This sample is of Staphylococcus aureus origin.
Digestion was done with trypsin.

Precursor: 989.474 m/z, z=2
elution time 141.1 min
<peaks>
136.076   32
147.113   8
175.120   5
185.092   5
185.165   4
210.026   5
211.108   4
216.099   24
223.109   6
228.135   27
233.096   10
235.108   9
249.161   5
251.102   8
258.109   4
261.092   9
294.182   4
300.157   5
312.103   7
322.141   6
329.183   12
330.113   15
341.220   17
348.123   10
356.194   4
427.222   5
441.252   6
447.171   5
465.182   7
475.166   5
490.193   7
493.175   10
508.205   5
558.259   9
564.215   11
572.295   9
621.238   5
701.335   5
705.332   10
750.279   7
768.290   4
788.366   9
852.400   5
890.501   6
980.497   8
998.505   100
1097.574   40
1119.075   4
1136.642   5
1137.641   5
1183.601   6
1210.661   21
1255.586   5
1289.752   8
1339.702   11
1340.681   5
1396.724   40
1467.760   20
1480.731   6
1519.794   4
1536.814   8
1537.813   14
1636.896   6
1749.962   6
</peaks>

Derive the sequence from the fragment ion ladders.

The precursor m/z of 989.474 at charge 2+ translates to a neutral mass of 1976.933 Da.

y series | from C-terminus | start H2O + H+ (19.018):
y1 147.113: +128.095 = K
y2 294.182: +147.069 = F
y3 441.252: +147.070 = F
y4 572.295: +131.043 = M
y5 701.335: +129.040 = E
y6 788.366: +87.031 = S
y8 998.505: +210.139 = a gap that fits L/I + P (order open)
y9 1097.574: +99.069 = V
y10 1210.661: +113.087 = L/I
y11 1339.702: +129.041 = E
y12 1396.724: +57.022 = G
y13 1467.760: +71.036 = A
The whole peptide (MH+) lies 510.18 above the last y ion, matching residues left unassigned

The b-ion series, read from the N-terminus, with a start of 1.007 (one proton):
b2 261.092: +260.085 = a gap that fits E + M (order open)
b3 348.123: +87.031 = S
b? 768.290: +420.167 = residues left unassigned

The complement of y 1467.760 lies 163.07 from b 348.123: Y

Result: <260.085>SYAGELV<210.139>SEMFFK, incomplete where a mass is shown. Mass does not tell L from I, so L stands for either.

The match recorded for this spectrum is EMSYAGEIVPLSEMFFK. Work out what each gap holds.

260.085 Da is EM, whose residues add up to 260.083.
210.139 Da is PL, whose residues add up to 210.137.
Its calculated mass is 1976.926 Da, and the precursor gives 1976.933.

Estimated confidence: 99%
Interpreted peaks: immonium Y 136.076, y1+ 147.113, internal SY-CO 223.109, a2+ 233.096, internal YA 235.108, internal SY 251.102, internal AGE 258.109, b2+ 261.092, y2+ 294.182, internal GEI 300.157, internal SYA 322.141, b3-H2O+ 330.113, b3+ 348.123, internal PLSE 427.222, y3+ 441.252, b4-H2O+ 493.175, internal PLSEM 558.259, b5-H2O+ 564.215, y4+ 572.295, b6-H2O+ 621.238, y5+ 701.335, internal PLSEMF 705.332, b7-H2O+ 750.279, b7+ 768.290, y6+ 788.366, y8-H2O+ 980.497, y8+ 998.505, y9+ 1097.574, y10+ 1210.661, y11+ 1339.702, y12+ 1396.724, y13+ 1467.760